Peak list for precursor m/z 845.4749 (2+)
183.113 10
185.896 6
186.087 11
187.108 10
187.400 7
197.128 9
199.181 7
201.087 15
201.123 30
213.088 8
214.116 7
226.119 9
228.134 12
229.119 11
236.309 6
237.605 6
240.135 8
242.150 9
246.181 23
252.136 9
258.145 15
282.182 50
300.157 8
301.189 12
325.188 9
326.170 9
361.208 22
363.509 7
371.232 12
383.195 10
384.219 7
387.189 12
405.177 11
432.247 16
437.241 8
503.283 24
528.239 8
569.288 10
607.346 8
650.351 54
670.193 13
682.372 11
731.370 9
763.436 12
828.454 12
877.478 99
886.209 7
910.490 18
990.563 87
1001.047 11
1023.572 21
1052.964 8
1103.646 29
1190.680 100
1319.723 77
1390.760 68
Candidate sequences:
1) LSVAESLLNIFAADVK [confident]
PTMs: none
Chemical formula: C77H128N18O24
Theoretical neutral mass: 1688.9349 Da
Share of listed intensity explained: 78%
Protein match: Phosphoribosylformylglycinamidine synthase (ADE6, P38972)
Species: Saccharomyces cerevisiae
Observed mass: 1688.935 Da
Residues whose order the peaks leave open: L1-S2, V15-K16
Fragment ions: 183.113 b2-H2O, 187.108 int SV, 201.087 int AE, 201.123 b2, 228.134 int LN, 240.135 int SVA-H2O, 246.181 y2, 258.145 int SVA, 282.182 b3-H2O, 300.157 int VAE, 361.208 y3, 371.232 b4, 387.189 int SVAE, 405.177 int FAAD, 432.247 y4, 503.283 y5, 569.288 b6-H2O, 650.351 y6, 682.372 b7-H2O, 763.436 y7, 877.478 y8, 910.490 b9-NH3, 990.563 y9, 1023.572 b10-NH3, 1103.646 y10, 1190.680 y11, 1319.723 y12, 1390.760 y13

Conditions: The specimen is from Saccharomyces cerevisiae. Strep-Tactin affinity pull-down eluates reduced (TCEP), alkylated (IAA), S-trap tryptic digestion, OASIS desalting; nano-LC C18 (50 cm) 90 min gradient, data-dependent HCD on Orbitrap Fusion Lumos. Conditions of this sample: material: affinity pull-down eluate. The digest was prepared with trypsin. The spectra were recorded on Orbitrap Fusion Lumos. Multiply charged fragments may be listed at their singly charged m/z, since the data were charge-deconvoluted.